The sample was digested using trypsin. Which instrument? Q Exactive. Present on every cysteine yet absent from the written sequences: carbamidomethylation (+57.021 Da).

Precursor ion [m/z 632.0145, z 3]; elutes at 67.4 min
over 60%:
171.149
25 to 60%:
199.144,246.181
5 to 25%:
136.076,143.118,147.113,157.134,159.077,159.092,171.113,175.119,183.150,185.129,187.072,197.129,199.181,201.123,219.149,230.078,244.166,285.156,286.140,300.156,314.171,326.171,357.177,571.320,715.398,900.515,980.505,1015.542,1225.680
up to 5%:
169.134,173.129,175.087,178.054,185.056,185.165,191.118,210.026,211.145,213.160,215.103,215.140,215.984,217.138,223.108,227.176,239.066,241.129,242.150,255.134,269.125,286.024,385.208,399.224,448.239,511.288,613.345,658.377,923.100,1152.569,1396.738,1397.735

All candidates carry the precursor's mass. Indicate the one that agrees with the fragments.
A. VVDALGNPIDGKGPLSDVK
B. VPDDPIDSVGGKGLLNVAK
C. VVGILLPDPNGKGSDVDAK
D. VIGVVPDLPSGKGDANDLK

Result: A, VVDALGNPIDGKGPLSDVK. Totals of matched b and y ions: 13 for A, 2 for B, 2 for C and 2 for D.

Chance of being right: 99%
Labelled peaks: 171.149: a2; 199.144: b2; 246.181: y2; 1225.680: y12; 143.118: internal LG-CO; 147.113: y1; 314.171: b3; 900.515: y9; 183.150: internal PI-CO; 1015.542: y10; 715.398: y7; 300.156: internal DAL; 185.129: internal AL; 187.072: internal DA; 286.140: internal VDA; 201.123: internal LS; 157.134: internal AL-CO; 285.156: internal LGN; 159.077: internal DA-CO; 171.113: internal LG; 326.171: internal PID; 357.177: internal DALG; 211.145: internal PI; 242.150: internal ALG; 173.129: internal LS-CO; 613.345: y12 2+; 511.288: internal PIDGK; 399.224: internal VDAL; 385.208: b4; 215.103: internal VD; 1397.735: y14 M+1; 448.239: y4; 269.125: internal GNP; 1396.738: y14; 658.377: y6